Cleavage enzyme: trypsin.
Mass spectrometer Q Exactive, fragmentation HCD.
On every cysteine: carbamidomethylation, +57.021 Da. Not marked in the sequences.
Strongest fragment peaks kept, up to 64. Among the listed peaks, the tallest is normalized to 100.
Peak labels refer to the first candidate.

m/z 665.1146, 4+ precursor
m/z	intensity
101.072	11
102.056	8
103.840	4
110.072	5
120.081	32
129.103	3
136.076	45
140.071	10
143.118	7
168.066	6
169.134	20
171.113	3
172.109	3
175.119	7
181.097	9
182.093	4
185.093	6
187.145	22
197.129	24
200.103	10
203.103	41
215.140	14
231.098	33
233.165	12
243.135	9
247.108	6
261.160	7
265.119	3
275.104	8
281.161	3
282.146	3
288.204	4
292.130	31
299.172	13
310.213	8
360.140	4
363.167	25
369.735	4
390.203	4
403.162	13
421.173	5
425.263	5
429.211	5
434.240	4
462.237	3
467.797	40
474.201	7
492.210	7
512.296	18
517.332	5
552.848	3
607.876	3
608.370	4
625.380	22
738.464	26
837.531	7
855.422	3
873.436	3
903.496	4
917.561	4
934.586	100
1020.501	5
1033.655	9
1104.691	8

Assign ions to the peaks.
- y1+ +R, 175.119
- y2+ +L, 288.204
- y3+ +H, 425.263
- y4+ +S, 512.296
- y5+ +L, 625.380
- y6+ +I, 738.464
- y6++, 369.735
- y7+ +V, 837.531
- y8+ +P, 934.586
- y8++, 467.797
- y9+ +V, 1033.655
- y9++, 517.332
- y10+ +A, 1104.691
- y10++, 552.848
- b2+ +TE, 231.098
- b3+ +E, 360.140
- b7+, 873.436
- b8+ +F, 1020.501
- y8-NH3+, 917.561
- y11-H2O++, 607.876
- y11-NH3++, 608.370
- b7-H2O+, 855.422
- a2+, 203.103
- int(AV-CO), 143.118
- int(VP-CO), 169.134
- int(AV), 171.113
- int(QA-CO), 172.109
- int(TL-CO), 187.145
- int(VP), 197.129
- int(QA), 200.103
- int(TL), 215.140
- int(LF-CO), 233.165
- int(LE), 243.135
- int(LF), 261.160
- int(YQ), 292.130
- int(QAV), 299.172
- int(PVI), 310.213
- int(YQA), 363.167
- int(FLE), 390.203
- int(EYQ-H2O), 403.162
- int(EYQ), 421.173
- int(EGK[GG]), 429.211
- int(YQAV), 462.237
- int(EYQA), 492.210
- imm. Q, 101.072
- imm. E, 102.056
- imm. H, 110.072
- imm. F, 120.081
- imm. Y, 136.076

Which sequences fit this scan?
TEEGK[GG]TLFLEYQAVPVILSHLR
Assignment confidence: very strong

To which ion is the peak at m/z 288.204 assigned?
mz=288.204; ion=y2+; description=the last 2 residues (LR), charge 1+

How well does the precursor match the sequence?
The error is +2.6 ppm relative to the theoretical m/z of 665.1129.

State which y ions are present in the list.
y1, y2, y3, y4, y5, y6, y7, y8, y9 and y10.